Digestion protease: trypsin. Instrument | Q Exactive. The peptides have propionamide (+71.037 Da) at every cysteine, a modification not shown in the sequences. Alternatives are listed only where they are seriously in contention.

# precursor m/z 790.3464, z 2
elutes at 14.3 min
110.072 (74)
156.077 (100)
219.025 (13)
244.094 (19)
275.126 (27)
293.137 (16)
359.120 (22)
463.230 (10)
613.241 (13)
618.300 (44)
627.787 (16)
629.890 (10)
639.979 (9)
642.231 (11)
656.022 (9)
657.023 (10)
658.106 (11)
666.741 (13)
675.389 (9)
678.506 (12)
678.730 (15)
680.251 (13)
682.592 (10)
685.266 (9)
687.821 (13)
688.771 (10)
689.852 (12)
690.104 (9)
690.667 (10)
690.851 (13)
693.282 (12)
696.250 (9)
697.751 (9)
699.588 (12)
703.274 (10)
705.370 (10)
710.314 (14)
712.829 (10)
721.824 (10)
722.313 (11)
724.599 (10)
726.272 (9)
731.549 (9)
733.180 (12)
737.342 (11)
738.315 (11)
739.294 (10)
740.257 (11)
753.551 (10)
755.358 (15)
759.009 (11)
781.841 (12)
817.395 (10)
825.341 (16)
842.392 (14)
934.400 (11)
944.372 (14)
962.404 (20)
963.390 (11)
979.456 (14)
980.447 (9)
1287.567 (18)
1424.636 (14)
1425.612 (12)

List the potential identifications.
NEDLEHSHPVEHH (confidence 99%)

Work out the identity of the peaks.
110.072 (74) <H immonium>
156.077 (100) <y1>
219.025 (13) <?>
244.094 (19) <b2>
275.126 (27) <y2-H2O>
293.137 (16) <y2>
359.120 (22) <b3>
463.230 (10) <internal HPVE>
613.241 (13) <?>
618.300 (44) <y5>
627.787 (16) <?>
629.890 (10) <?>
639.979 (9) <?>
642.231 (11) <?>
656.022 (9) <?>
657.023 (10) <?>
658.106 (11) <?>
666.741 (13) <?>
675.389 (9) <?>
678.506 (12) <?>
678.730 (15) <?>
680.251 (13) <?>
682.592 (10) <?>
685.266 (9) <?>
687.821 (13) <?>
688.771 (10) <?>
689.852 (12) <?>
690.104 (9) <?>
690.667 (10) <?>
690.851 (13) <?>
693.282 (12) <?>
696.250 (9) <?>
697.751 (9) <?>
699.588 (12) <?>
703.274 (10) <?>
705.370 (10) <?>
710.314 (14) <a6>
712.829 (10) <?>
721.824 (10) <?>
722.313 (11) <?>
724.599 (10) <?>
726.272 (9) <?>
731.549 (9) <?>
733.180 (12) <?>
737.342 (11) <y6-H2O>
738.315 (11) <b6>
739.294 (10) <?>
740.257 (11) <?>
753.551 (10) <?>
755.358 (15) <y6>
759.009 (11) <?>
781.841 (12) <p-NH3²⁺>
817.395 (10) <?>
825.341 (16) <b7>
842.392 (14) <y7>
934.400 (11) <a8>
944.372 (14) <?>
962.404 (20) <b8>
963.390 (11) <?>
979.456 (14) <y8>
980.447 (9) <?>
1287.567 (18) <b11>
1424.636 (14) <b12>
1425.612 (12) <?>

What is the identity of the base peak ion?
m/z 156.077 is due to y1, that is, the last residue (H), charge 1+.

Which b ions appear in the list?
b2, b3, b6, b7, b8, b11 and b12.

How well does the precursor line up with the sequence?
With a calculated m/z of 790.3478, the error comes to -1.8 ppm.

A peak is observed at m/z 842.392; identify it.
The signal at m/z 842.392 is annotated y7: the last 7 residues (SHPVEHH), charge 1+.